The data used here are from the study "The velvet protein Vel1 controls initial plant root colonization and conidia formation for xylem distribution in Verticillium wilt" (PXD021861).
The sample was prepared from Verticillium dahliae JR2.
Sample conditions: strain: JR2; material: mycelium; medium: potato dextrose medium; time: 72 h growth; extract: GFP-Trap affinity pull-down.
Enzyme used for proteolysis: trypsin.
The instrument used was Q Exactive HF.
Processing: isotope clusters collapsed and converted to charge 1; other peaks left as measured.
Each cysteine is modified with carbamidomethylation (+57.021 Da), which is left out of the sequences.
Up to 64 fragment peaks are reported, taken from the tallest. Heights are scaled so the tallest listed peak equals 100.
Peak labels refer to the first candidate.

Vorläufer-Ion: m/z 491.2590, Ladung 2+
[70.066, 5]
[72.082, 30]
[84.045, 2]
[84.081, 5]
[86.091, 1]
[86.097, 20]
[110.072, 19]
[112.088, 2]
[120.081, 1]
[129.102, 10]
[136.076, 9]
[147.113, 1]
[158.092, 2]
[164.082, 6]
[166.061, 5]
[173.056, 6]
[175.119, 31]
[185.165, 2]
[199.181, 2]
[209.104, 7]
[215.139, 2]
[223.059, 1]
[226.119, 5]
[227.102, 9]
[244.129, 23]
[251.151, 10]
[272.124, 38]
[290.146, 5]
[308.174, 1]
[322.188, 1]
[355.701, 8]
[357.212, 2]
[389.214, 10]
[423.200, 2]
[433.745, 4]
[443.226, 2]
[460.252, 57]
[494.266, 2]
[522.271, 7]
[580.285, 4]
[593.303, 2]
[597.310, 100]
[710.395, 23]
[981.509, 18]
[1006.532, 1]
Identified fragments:
m/z 175.119: y1 +R
m/z 290.146: y2 +D
m/z 389.214: y3 +V
m/z 460.252: y4 +A
m/z 597.310: y5 +H
m/z 710.395: y6 +I
m/z 355.701: y6++
m/z 433.745: y8++ +GV
m/z 173.056: b2 +N(+0.98)G
m/z 272.124: b3 +V
m/z 522.271: b5 +IH
m/z 593.303: b6 +A
m/z 158.092: y1-NH3
m/z 443.226: y4-NH3
m/z 580.285: y5-NH3
m/z 244.129: a3
m/z 981.509: precursor
m/z 209.104: int HA
m/z 251.151: int IH
m/z 308.174: int HAV
m/z 322.188: int IHA
m/z 423.200: int HAVD
m/z 72.082: V immonium
m/z 86.097: L/I immonium
m/z 110.072: H immonium
m/z 112.088: R-NH3 immonium
Call: N(+0.98)GVIHAVDR - very high, 99%
Modifications: deamidation on N1
Monoisotopic mass: 980.5039 Da
Bond coverage: 8 of 8
Measured neutral mass: 980.503 Da